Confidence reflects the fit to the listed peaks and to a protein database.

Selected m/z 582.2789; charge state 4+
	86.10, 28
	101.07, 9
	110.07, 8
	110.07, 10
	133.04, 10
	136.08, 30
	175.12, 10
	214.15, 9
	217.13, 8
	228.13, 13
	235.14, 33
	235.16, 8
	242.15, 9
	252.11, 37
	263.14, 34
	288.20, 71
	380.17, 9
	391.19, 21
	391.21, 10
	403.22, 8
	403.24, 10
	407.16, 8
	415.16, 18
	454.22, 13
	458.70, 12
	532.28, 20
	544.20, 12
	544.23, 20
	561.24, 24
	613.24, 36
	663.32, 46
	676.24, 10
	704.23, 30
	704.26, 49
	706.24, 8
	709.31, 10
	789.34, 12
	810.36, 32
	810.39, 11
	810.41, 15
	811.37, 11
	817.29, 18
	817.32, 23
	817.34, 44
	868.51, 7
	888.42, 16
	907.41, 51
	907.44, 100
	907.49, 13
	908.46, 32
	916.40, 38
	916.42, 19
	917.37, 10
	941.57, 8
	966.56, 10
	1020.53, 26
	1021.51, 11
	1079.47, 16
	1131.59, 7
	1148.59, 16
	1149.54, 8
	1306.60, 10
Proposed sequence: HNYEC[+57.0215]LVYVQLPFMEDLR
How sure: 99%
Modified residues: carbamidomethylation on C5; Monoisotopic mass: 2325.0922 Da; Error: -2.5 ppm; Matched intensity: 56%; Cleavages seen: 15 of 17; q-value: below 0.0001; From protein: X-ray repair cross-complementing protein 5 (XRCC5, P13010); Taxon: Homo sapiens; Residues whose order the peaks leave open: H1-N2, Y3-E4
Matched peaks:
907.44 y7
288.20 y2
704.26 b5
663.32 y5
817.34 b6
916.40 b7
252.11 b2
263.14 int VY
136.08 imm. Y
86.10 imm. L/I
1020.53 y8
532.28 y4
544.23 b4
888.42 a7
1079.47 b8
1148.59 y9
454.22 y7²⁺
458.70 b7²⁺
789.34 a6
810.39 y6
133.04 imm. C(cam)
1306.60 b10
110.07 imm. H
175.12 y1
101.07 imm. Q
242.15 int QL
403.22 y3
407.16 int NYE

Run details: The biological material was derived from Homo sapiens. Peptides were produced with trypsin as the protease. The instrument used was TripleTOF 5600.